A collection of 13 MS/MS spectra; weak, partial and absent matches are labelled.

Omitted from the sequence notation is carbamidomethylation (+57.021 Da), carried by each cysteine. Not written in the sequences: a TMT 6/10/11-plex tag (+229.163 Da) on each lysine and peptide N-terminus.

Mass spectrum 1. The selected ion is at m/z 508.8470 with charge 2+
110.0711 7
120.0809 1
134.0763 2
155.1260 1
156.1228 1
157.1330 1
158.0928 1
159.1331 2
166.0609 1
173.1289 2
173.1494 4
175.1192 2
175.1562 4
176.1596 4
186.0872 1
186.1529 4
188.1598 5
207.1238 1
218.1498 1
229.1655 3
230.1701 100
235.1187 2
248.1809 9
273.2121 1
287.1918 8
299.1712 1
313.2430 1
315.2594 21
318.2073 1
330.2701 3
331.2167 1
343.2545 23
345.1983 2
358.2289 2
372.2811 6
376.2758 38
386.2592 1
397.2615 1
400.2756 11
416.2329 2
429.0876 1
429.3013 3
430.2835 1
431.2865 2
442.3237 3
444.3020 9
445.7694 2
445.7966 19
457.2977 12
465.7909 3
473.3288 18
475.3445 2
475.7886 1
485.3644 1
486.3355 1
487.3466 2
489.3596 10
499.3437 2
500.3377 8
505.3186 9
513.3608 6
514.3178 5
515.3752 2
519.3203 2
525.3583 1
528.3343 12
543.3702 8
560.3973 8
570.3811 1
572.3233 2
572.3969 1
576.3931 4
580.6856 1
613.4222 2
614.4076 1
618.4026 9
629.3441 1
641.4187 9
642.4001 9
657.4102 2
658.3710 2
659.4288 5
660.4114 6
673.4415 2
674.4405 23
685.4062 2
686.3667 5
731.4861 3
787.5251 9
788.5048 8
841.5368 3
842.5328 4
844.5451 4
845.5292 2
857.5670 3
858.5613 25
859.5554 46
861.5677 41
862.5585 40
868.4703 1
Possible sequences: unidentified

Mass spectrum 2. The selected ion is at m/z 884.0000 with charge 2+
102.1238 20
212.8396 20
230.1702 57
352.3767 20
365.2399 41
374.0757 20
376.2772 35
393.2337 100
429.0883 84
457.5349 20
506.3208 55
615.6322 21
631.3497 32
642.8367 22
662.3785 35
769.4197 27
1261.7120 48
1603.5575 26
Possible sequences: no peptide assigned

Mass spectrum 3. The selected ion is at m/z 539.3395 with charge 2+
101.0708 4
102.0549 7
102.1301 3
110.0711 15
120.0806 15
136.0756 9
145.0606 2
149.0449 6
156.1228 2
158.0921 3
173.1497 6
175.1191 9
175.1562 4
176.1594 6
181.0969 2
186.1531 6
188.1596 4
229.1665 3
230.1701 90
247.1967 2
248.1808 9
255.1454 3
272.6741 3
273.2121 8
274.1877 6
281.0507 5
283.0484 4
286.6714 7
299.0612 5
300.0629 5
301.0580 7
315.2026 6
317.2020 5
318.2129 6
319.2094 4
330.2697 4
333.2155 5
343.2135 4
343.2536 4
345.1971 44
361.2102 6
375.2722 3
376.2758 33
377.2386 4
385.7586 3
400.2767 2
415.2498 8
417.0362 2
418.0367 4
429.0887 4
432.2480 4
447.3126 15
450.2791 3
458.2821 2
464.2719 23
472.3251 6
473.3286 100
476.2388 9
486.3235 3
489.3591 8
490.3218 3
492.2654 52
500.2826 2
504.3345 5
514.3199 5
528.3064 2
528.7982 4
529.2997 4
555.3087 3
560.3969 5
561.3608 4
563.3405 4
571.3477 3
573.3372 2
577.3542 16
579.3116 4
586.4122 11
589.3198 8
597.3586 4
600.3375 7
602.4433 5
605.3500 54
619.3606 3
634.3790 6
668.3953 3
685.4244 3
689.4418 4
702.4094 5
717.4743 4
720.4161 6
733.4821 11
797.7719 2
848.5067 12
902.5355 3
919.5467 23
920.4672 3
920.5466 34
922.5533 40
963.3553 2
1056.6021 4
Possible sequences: unidentified

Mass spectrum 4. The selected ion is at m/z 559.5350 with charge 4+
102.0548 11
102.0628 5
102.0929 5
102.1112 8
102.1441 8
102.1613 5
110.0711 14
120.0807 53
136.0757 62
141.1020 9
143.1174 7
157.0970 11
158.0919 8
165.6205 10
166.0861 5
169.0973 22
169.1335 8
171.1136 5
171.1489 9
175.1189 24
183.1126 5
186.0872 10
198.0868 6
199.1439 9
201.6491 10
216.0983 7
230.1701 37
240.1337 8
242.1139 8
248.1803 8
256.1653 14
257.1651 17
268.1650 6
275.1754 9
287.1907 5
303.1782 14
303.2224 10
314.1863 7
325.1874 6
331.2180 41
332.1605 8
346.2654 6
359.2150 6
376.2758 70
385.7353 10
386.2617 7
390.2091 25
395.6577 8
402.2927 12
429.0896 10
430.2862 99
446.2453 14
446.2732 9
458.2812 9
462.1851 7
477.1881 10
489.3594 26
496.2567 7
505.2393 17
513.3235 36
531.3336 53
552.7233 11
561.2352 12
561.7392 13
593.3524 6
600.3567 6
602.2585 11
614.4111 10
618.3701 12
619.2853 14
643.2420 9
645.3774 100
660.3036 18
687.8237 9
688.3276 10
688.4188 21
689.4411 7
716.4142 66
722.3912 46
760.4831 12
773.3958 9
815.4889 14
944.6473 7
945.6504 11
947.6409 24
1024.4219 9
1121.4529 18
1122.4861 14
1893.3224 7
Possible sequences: not identified

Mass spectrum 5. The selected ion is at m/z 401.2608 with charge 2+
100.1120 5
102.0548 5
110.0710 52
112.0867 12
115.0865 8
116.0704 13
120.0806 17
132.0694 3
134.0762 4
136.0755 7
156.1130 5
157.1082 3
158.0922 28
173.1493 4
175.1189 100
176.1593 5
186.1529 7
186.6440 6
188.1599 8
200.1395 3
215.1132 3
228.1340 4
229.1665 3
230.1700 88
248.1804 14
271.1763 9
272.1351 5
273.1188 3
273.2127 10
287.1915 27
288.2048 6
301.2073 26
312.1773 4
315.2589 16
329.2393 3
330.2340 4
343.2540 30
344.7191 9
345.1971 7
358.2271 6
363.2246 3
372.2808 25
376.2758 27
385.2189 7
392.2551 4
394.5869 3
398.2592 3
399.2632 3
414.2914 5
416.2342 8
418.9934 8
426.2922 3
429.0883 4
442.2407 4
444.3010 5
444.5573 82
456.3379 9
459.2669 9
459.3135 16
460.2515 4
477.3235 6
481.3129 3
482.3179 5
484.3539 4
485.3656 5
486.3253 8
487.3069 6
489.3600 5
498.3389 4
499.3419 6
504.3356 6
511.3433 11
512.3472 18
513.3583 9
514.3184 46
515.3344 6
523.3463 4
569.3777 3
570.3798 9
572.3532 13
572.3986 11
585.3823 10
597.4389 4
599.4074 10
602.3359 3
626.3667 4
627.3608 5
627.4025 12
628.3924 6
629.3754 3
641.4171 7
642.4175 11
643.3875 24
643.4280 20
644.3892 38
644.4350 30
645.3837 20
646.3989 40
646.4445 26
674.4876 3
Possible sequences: unknown

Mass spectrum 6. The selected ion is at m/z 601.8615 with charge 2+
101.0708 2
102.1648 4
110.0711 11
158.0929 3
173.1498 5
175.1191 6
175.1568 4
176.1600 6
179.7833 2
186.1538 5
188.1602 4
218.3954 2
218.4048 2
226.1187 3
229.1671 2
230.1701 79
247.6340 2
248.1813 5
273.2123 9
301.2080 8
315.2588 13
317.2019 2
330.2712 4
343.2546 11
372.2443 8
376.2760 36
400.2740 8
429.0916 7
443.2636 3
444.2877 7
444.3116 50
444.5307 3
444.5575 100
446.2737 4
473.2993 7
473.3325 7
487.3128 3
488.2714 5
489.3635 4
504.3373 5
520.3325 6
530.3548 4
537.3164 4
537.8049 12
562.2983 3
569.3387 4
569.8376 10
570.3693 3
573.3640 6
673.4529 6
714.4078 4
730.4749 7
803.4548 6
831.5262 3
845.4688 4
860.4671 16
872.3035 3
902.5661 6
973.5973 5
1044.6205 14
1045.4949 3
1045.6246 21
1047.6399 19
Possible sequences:
- LGSDPQK, 0.35
Assigned peaks: 230.17 (cleaved tag) | 376.28 (y1) | 860.47 (y6) | 315.26 (a1) | 343.25 (b1) | 400.27 (b2) | 803.45 (y5) | 504.34 (y2) | 487.31 (b3) | 101.07 (imm. Q)

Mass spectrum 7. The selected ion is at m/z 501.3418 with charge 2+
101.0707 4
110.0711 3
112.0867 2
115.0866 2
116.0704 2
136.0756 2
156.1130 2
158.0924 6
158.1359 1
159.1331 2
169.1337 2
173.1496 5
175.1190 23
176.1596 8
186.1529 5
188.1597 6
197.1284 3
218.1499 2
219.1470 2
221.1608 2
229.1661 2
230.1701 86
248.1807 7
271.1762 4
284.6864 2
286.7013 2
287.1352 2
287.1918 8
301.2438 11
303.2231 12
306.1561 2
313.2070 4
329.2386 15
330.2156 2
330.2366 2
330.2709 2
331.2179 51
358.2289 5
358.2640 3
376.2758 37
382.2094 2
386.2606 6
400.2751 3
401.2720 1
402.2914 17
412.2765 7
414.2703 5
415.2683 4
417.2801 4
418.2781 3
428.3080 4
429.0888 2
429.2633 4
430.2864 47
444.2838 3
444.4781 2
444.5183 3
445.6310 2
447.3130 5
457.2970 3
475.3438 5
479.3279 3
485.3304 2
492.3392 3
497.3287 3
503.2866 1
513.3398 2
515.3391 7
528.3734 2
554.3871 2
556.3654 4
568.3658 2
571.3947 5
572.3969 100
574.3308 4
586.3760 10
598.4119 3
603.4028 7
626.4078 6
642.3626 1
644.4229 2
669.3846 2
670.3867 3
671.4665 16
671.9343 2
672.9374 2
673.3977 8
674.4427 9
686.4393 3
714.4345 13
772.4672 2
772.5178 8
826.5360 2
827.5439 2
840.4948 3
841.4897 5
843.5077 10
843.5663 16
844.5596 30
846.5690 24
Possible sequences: no reliable match

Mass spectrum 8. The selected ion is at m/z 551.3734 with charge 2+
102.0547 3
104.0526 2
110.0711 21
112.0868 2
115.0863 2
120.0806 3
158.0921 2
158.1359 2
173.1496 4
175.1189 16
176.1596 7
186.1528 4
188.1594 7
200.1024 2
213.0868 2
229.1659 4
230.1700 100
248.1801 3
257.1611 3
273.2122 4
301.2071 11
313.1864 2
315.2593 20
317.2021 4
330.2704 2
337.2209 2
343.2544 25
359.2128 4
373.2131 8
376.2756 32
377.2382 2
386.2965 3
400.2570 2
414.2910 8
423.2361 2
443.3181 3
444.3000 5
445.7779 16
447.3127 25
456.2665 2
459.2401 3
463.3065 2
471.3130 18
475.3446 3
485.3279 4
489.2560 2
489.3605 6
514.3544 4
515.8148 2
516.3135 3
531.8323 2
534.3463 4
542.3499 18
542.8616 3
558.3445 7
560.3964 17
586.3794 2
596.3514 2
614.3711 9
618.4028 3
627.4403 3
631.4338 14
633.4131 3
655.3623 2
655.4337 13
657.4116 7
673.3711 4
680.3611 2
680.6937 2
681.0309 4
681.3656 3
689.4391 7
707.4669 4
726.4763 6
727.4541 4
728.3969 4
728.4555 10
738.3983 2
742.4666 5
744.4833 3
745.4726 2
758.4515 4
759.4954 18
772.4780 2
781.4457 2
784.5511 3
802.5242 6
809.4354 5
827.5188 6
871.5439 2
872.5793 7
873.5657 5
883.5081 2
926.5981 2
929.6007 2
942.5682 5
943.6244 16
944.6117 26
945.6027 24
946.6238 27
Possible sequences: unassigned

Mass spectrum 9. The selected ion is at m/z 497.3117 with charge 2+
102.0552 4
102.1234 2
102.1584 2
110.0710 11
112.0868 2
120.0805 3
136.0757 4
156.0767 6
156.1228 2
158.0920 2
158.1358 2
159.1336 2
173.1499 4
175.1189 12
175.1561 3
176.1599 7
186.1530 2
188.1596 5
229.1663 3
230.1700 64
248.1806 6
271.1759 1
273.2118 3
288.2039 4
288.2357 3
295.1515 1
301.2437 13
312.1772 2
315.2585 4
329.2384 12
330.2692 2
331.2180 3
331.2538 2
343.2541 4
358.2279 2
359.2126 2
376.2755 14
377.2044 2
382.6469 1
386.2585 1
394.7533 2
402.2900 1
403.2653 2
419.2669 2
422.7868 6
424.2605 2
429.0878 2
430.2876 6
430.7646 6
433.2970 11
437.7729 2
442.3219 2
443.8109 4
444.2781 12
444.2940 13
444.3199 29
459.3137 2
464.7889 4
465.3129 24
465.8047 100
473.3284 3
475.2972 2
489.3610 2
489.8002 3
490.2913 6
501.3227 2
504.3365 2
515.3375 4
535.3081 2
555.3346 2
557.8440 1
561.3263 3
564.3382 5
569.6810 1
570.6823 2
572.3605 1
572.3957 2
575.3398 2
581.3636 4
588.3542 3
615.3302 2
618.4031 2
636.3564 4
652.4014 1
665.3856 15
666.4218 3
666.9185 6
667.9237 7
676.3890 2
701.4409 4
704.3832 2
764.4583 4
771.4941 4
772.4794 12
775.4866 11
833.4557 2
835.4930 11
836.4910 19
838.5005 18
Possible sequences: unidentified

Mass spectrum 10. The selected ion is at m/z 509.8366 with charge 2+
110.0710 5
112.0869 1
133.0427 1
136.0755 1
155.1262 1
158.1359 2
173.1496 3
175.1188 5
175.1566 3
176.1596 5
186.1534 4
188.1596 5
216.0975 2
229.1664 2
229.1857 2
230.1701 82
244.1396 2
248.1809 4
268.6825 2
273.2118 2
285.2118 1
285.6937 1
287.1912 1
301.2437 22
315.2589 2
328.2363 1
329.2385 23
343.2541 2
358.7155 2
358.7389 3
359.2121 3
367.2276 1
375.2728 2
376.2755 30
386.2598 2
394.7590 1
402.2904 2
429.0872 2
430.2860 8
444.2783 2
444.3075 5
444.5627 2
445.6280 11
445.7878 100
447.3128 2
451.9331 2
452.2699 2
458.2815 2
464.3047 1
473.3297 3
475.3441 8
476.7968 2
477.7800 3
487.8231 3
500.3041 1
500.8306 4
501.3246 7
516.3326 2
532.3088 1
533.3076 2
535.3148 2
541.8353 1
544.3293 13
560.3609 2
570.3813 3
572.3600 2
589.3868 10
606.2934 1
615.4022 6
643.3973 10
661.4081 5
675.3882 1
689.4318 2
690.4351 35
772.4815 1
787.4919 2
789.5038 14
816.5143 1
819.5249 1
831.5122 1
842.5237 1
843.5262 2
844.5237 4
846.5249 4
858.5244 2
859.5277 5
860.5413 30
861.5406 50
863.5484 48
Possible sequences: no peptide assigned

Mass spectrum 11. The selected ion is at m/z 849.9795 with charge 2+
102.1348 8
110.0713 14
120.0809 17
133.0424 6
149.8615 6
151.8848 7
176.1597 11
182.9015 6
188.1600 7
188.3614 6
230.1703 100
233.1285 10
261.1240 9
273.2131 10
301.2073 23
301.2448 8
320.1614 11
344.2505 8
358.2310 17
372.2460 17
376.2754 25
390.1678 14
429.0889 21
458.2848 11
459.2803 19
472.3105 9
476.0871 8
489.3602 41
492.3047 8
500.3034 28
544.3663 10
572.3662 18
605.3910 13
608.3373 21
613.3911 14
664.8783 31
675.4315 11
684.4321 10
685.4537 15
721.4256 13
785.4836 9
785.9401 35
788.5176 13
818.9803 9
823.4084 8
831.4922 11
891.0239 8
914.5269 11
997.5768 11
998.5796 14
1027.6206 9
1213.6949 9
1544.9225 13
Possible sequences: no peptide assigned

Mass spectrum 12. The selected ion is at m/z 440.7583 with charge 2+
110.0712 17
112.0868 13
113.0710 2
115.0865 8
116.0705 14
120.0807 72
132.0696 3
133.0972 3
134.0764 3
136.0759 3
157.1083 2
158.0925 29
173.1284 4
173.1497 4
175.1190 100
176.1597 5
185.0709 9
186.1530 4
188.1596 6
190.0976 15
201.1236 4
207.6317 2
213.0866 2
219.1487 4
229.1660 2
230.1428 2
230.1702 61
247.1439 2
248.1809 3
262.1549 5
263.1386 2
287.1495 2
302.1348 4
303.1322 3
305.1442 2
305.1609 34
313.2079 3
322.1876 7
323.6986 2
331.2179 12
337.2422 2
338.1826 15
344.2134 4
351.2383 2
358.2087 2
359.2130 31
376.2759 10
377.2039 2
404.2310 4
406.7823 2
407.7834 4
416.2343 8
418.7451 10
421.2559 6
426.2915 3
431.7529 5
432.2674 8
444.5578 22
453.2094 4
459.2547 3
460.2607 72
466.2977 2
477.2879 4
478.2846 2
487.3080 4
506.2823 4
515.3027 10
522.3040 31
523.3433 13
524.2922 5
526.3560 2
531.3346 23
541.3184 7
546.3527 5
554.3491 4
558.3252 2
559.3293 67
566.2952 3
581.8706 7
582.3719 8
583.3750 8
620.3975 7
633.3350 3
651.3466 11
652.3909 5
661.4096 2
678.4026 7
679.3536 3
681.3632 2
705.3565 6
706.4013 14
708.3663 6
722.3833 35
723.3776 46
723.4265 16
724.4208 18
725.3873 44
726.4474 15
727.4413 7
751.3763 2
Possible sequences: unassigned

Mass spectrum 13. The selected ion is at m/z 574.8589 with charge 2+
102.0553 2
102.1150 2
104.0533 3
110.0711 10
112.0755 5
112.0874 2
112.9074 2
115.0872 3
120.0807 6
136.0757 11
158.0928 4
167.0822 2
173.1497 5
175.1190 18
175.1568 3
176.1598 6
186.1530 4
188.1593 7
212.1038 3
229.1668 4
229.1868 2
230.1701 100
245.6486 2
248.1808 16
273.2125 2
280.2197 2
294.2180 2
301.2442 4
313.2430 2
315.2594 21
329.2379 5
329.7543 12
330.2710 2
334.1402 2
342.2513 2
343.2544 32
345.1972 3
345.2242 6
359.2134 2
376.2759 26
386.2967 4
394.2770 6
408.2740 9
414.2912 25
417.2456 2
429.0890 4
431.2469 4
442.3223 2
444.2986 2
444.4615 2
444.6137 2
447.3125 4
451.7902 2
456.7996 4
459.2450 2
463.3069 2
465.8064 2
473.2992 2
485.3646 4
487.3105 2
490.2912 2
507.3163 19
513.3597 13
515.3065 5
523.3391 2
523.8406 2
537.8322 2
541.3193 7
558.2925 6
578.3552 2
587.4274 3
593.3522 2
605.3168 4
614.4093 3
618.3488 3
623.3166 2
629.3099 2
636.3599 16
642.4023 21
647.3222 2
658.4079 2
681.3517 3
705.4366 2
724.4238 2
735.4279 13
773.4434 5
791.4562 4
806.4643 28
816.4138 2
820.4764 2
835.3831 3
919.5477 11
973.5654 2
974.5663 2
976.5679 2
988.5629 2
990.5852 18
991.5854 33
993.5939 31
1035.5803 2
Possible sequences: unknown

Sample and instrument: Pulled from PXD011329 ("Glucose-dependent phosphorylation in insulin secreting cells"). The analysed material came from Rattus norvegicus. The study asks how glucose stimulation changes protein phosphorylation and kinase activity over time in insulin-secreting rat beta-cells. INS-1E cells were exposed to high glucose (16.7 mM) or kept at low glucose (2.5 mM) for 5, 30 and 60 min. Samples were TMT10plex-multiplexed, so each run holds several conditions, and both phospho-enriched and non-enriched fractions were analysed. The protease here was trypsin. Acquisition was done on LTQ Orbitrap Elite.